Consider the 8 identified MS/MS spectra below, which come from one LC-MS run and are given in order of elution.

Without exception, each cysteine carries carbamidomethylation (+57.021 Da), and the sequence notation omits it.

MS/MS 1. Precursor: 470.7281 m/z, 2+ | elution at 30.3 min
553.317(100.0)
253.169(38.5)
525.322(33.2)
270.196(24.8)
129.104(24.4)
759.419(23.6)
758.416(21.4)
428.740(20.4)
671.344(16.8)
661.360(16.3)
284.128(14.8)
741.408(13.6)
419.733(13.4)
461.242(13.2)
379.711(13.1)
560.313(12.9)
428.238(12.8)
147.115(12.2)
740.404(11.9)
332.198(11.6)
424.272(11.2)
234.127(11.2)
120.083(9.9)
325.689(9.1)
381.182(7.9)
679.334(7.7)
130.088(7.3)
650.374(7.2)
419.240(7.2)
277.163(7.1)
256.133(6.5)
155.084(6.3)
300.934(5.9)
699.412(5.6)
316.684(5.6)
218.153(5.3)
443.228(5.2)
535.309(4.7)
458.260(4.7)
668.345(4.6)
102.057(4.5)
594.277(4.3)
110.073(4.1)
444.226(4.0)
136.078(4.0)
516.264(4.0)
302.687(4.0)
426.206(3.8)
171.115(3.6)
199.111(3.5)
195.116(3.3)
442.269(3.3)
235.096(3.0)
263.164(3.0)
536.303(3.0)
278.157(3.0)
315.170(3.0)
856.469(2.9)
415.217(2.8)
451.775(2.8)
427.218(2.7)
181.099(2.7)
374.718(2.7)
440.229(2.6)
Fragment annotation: [(129.104, "y1-H2O"), (147.115, "y1"), (234.127, "a2"), (120.083, "imm. F"), (679.334, "y5"), (130.088, "y1-NH3"), (110.073, "imm. H"), (136.078, "imm. Y"), (516.264, "y4"), (278.157, "y2"), (415.217, "y3")]
Leading candidate: NFYTHMK (prob. 0.90)
Probably co-isolated: LRPGEPPTVENAK (3+, m/z 469.93): y2 218.153, b2 270.196, y3 332.198, b4 424.272, y4 461.242, b5 553.317, y5 560.313, b6 650.374, y6 661.360, y7 758.416

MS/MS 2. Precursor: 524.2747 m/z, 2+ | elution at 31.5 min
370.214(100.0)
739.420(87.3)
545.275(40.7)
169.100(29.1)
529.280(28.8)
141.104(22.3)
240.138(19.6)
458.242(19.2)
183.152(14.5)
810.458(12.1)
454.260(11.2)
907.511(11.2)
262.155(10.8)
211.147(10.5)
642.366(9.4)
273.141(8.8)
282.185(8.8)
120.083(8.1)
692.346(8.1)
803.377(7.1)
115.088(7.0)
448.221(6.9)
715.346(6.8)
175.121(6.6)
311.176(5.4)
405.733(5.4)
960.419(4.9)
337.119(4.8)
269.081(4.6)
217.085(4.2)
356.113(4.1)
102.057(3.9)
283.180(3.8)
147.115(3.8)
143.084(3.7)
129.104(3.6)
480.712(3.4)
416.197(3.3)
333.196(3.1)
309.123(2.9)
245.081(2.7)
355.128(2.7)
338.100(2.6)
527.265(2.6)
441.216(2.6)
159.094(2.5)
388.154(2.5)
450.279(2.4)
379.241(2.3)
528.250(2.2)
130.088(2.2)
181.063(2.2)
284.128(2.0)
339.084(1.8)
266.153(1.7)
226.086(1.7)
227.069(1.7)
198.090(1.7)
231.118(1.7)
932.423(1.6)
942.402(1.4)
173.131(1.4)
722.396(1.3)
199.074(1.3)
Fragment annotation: [(448.221, "y3"), (715.346, "b6"), (147.115, "y1"), (333.196, "y2"), (159.094, "imm. W"), (130.088, "y1-NH3")]
Leading candidate: RSELNDWK (prob. 0.85)

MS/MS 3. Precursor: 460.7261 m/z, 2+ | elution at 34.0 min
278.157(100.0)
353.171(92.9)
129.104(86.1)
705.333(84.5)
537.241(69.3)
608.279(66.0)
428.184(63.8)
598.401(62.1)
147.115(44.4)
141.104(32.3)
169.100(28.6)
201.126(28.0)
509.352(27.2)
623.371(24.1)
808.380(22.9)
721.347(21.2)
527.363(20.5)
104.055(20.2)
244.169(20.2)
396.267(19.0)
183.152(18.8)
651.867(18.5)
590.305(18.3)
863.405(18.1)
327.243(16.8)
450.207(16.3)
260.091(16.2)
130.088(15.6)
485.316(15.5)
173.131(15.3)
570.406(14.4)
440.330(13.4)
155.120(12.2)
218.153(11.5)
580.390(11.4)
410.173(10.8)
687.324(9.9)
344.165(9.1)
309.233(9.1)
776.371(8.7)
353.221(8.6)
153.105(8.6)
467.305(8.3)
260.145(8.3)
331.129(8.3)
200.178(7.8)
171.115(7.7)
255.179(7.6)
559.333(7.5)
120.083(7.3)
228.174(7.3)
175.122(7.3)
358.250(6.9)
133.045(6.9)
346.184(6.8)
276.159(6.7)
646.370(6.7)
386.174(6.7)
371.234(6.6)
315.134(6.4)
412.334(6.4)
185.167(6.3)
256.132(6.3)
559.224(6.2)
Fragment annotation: [(278.157, "y2"), (129.104, "y1-H2O"), (147.115, "y1"), (104.055, "imm. M"), (130.088, "y1-NH3"), (260.145, "y2-H2O"), (559.333, "y5"), (133.045, "imm. C(cam)"), (646.370, "y6")]
Leading candidate: GGCSPLAMK (prob. 0.99)

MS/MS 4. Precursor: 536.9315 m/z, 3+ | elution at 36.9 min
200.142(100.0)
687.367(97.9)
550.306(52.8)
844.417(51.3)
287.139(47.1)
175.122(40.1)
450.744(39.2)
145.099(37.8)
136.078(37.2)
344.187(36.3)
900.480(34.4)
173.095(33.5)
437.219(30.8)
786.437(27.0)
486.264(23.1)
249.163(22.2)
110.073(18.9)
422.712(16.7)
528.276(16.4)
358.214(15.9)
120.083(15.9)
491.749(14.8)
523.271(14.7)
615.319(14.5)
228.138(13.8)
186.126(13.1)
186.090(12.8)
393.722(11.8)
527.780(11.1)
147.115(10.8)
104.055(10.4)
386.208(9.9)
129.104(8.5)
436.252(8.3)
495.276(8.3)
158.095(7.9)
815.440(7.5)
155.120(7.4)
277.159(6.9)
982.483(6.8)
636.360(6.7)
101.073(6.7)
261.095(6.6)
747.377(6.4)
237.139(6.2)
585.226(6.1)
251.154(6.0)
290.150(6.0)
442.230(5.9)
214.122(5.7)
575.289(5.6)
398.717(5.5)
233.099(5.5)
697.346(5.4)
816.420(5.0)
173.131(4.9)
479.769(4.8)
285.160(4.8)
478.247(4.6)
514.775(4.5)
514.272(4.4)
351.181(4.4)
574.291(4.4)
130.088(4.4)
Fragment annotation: [(136.078, "imm. Y"), (249.163, "a2"), (110.073, "imm. H"), (615.319, "y5"), (147.115, "y1"), (104.055, "imm. M"), (129.104, "y1-H2O"), (815.440, "y7"), (277.159, "b2"), (101.073, "imm. Q"), (514.272, "y4"), (130.088, "y1-NH3")]
Leading candidate: YLMEEQSITTHEK (prob. 0.90)
Probably co-isolated: TANVHIFDR (2+, m/z 536.79): b2 173.095, y1 175.122, b3 287.139, y2 290.150, b4 386.208, y3 437.219, b5 523.271, y4 550.306, b6 636.360, y5 687.367, y6 786.437, y7 900.480

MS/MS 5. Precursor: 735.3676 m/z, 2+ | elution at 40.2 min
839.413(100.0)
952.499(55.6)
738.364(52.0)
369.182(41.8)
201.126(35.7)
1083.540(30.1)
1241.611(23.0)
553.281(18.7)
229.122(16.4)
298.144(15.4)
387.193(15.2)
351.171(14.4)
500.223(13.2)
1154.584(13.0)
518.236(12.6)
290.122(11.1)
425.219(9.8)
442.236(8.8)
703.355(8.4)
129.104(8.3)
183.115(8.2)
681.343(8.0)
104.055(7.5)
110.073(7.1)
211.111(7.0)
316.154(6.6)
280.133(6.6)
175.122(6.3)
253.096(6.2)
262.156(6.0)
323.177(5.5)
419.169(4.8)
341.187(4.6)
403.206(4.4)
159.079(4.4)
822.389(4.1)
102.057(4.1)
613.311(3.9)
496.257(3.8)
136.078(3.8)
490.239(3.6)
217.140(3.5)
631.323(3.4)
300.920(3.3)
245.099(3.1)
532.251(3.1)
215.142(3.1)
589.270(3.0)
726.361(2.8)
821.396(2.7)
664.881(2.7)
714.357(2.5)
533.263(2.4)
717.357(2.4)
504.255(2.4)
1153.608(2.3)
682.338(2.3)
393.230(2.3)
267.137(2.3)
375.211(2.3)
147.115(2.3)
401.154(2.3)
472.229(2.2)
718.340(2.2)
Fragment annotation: [(839.413, "y8"), (952.499, "y9"), (738.364, "y7"), (369.182, "b4-H2O"), (201.126, "a2"), (1083.540, "y10"), (1241.611, "y12"), (553.281, "y5"), (229.122, "b2"), (298.144, "b3-H2O"), (387.193, "b4"), (500.223, "b5-H2O"), (1154.584, "y11"), (518.236, "b5"), (290.122, "internal SAM"), (425.219, "y3"), (681.343, "y6"), (104.055, "imm. M"), (211.111, "b2-H2O"), (316.154, "b3"), (175.122, "y1"), (262.156, "y2"), (403.206, "internal SAMI"), (159.079, "internal SA"), (822.389, "y8-NH3"), (102.057, "a1"), (613.311, "b6-H2O"), (496.257, "y4"), (136.078, "imm. Y"), (490.239, "a5"), (631.323, "b6"), (215.142, "internal IT"), (726.361, "p-H2O(2+)"), (821.396, "y8-H2O"), (714.357, "b7-H2O")]
Leading candidate: EVSAMITGQGAYSR (prob. 0.99)

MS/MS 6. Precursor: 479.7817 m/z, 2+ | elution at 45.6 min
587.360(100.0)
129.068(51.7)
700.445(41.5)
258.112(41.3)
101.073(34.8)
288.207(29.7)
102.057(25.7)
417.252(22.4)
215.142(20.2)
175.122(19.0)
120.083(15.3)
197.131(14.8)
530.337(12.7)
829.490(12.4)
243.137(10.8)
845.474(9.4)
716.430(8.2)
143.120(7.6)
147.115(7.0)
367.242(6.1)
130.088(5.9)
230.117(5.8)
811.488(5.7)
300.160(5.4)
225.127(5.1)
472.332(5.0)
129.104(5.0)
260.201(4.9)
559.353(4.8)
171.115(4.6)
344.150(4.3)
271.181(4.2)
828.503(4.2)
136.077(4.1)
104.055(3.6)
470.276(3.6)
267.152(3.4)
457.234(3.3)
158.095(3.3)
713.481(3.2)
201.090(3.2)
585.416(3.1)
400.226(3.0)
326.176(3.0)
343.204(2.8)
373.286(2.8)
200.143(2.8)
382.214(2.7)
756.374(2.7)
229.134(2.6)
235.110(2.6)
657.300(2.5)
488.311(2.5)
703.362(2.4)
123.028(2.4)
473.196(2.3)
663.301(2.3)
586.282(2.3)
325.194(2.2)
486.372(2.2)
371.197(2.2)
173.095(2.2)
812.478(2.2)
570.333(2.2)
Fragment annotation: [(102.057, "imm. E"), (215.142, "a2"), (243.137, "b2"), (845.474, "y7"), (716.430, "y6"), (147.115, "y1"), (130.088, "y1-NH3"), (225.127, "b2-H2O"), (129.104, "y1-H2O"), (260.201, "y2"), (373.286, "y3"), (473.196, "b4"), (586.282, "b5"), (486.372, "y4")]
Leading candidate: IEDDILIK (prob. 0.90)
Probably co-isolated: GAELGIEIR (2+, m/z 479.28): b2 129.068, y1 175.122, b3 258.112, y2 288.207, b4 371.197, y3 417.252, y4 530.337, y5 587.360, y6 700.445, y7 829.490

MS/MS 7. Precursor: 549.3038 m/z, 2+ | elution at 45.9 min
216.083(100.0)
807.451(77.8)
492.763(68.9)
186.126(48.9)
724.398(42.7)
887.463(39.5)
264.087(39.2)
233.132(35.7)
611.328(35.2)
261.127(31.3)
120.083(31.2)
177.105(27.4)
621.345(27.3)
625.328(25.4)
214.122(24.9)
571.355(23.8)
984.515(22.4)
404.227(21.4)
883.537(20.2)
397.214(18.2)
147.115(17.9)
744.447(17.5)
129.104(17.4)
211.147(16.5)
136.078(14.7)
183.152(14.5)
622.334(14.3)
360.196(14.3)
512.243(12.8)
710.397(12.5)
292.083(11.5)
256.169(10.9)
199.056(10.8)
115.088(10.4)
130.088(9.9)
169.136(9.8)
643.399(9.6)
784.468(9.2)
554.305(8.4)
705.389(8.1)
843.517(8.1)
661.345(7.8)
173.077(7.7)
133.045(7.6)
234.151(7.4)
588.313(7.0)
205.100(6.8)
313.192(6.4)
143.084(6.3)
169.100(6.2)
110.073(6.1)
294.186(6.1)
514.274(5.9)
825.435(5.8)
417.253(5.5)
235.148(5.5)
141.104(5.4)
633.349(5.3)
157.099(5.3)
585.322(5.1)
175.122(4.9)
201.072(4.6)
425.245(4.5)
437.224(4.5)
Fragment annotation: [(492.763, "y8(2+)"), (724.398, "y6"), (887.463, "y7"), (625.328, "y5"), (984.515, "y8"), (397.214, "y3"), (147.115, "y1"), (129.104, "y1-H2O"), (211.147, "b2"), (136.078, "imm. Y"), (183.152, "a2"), (360.196, "internal PYV"), (512.243, "y4"), (130.088, "y1-NH3"), (234.151, "y2"), (588.313, "internal PYVID")]
Leading candidate: IPYVIDYSK (prob. 0.99)
Probably co-isolated: GVVVTGGGALLR (2+, m/z 549.84): b2 157.099, y1 175.122, b3 256.169, y7 643.399, y8 744.447, y9 843.517

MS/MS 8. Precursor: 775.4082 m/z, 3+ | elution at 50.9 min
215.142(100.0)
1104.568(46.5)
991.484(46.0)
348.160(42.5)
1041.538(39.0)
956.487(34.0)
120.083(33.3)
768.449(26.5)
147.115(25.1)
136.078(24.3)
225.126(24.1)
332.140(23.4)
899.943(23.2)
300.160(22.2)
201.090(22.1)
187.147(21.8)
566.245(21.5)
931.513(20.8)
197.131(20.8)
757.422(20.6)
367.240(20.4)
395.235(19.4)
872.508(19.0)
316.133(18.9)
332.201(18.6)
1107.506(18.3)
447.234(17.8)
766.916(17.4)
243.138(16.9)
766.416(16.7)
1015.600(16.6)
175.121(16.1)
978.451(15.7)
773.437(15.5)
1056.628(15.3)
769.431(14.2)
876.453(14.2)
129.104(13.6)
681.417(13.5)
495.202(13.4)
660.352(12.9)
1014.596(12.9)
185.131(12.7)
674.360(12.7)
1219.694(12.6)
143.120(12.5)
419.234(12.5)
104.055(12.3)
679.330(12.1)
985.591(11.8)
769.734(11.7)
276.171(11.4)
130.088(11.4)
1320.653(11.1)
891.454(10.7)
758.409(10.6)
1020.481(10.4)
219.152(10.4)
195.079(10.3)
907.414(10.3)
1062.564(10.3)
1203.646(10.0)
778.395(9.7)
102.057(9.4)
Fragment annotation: [(215.142, "a2"), (1041.538, "y18(2+)"), (956.487, "y16(2+)"), (768.449, "y7"), (147.115, "y1"), (136.078, "imm. Y"), (225.126, "b2-H2O"), (899.943, "y15(2+)"), (300.160, "b3"), (931.513, "y8"), (395.235, "b4-H2O"), (243.138, "b2"), (129.104, "y1-H2O"), (681.417, "y6"), (104.055, "imm. M"), (769.734, "p-NH3(3+)"), (130.088, "y1-NH3"), (1320.653, "y11"), (1062.564, "y9"), (102.057, "a1")]
Leading candidate: ELGLLNNHIEEMYSGHQLVK (prob. 0.90)
Probably co-isolated: AEFVIDTTGEALER (2+, m/z 775.90): y1 175.121, b2 201.090, b3 348.160, b4 447.234, y6 674.360, y8 876.453, y9 991.484, y10 1104.568, y11 1203.646

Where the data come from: Sample details: material: bacterial cells; medium: meat simulation medium; time: exponential growth phase. enzyme=trypsin. Instrument used: Q Exactive HF-X. Fragmentation used: HCD.